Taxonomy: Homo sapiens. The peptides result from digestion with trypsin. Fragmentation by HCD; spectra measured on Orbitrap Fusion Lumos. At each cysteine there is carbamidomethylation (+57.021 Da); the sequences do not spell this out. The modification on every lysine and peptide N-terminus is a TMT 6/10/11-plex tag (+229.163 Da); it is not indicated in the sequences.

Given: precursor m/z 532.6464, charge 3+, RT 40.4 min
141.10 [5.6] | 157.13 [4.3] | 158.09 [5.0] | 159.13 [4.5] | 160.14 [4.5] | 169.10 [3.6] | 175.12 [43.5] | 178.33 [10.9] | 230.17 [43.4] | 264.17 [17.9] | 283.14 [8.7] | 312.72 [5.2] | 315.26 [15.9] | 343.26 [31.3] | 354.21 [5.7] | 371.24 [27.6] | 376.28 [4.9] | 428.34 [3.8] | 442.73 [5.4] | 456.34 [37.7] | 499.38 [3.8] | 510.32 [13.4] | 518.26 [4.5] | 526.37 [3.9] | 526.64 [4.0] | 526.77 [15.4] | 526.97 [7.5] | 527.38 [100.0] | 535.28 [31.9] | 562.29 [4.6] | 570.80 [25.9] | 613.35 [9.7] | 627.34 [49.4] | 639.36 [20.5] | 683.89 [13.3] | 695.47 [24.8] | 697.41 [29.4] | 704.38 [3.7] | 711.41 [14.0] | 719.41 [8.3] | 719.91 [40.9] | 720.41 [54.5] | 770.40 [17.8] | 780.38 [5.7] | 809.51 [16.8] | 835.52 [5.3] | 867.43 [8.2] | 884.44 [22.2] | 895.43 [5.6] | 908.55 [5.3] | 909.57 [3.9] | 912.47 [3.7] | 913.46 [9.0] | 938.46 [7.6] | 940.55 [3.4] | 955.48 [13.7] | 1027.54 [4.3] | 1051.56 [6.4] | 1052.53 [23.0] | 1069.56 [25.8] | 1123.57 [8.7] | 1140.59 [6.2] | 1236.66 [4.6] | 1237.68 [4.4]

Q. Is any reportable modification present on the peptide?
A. No, none to report.

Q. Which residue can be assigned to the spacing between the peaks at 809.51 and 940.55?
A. The gap amounts to 131.04; the matching residue is methionine (M) at residue mass 131.04.

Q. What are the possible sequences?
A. IIAPANMERPVR (high, 99%)

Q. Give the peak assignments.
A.
  141.10 AP-CO internal
  158.09 y1-NH3
  169.10 AP internal
  175.12 y1
  230.17 intact tag
  264.17 y4++
  283.14 PAN internal
  315.26 a1
  343.26 b1
  354.21 y3-NH3
  371.24 y3
  428.34 a2
  442.73 y7-NH3++
  456.34 b2
  499.38 a3
  510.32 y4-NH3
  526.64 parent-H2O+++
  526.77 y9-NH3++
  526.97 parent-NH3+++
  527.38 b3
  535.28 y9++
  562.29 y10-NH3++
  570.80 y10++
  613.35 b9++
  627.34 y11++
  639.36 y5-NH3
  695.47 b5
  711.41 b11++
  770.40 y6-NH3
  809.51 b6
  884.44 y7-NH3
  940.55 b7
  955.48 y8-NH3
  1052.53 y9-NH3
  1069.56 y9
  1123.57 y10-NH3
  1140.59 y10
  1236.66 y11-NH3

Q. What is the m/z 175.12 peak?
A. The m/z 175.12 peak is y1, meaning the last residue (R), charge 1+.